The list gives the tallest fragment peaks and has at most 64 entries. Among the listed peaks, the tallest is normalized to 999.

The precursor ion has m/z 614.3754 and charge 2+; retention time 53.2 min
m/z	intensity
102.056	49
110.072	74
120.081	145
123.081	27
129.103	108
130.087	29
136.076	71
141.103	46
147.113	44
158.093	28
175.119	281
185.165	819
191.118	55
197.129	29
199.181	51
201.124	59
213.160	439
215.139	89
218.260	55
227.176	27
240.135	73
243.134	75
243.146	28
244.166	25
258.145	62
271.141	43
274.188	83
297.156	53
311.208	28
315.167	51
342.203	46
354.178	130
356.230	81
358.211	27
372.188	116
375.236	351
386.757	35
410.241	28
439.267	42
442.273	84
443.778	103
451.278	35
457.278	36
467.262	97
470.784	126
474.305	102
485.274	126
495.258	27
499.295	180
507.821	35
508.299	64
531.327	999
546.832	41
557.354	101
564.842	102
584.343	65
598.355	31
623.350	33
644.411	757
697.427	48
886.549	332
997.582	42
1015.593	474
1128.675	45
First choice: VLEK(+114.04)LGVTVR (prob. 99%)
Elemental formula: C54H98N16O16
Calculated monoisotopic mass: 1226.7347 Da
Error: +1.3 ppm
Explained intensity: 80%
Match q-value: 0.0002
Source protein: Actin-related protein 2 (ACTR2, P61160)
Fragment annotation: 531.33 y5, 185.17 a2, 644.41 y6, 1015.59 y8, 213.16 b2, 375.24 y3, 886.55 y7, 175.12 y1, 499.30 y8-H2O++, 354.18 internal EK(+114.04)-H2O, 485.27 internal LEK(+114.04), 372.19 internal EK(+114.04), 443.78 y7++, 564.84 y9++, 474.31 y4, 467.26 internal LEK(+114.04)-H2O, 215.14 internal LE-CO, 274.19 y2, 356.23 internal K(+114.04)L, 243.13 internal LE, 240.14 internal GVT-H2O, 584.34 b4, 508.30 y8++, 258.15 internal GVT, 201.12 internal VT, 102.06 imm E, 697.43 b5, 342.20 b3, 1128.68 y9, 997.58 y8-H2O, 457.28 y4-NH3, 598.36 internal LEK(+114.04)L, 158.09 y1-NH3, 358.21 y3-NH3

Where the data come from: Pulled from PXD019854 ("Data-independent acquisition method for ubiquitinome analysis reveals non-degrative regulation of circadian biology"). The sample comes from Homo sapiens. Protease used: trypsin. Instrument: Q Exactive, HCD.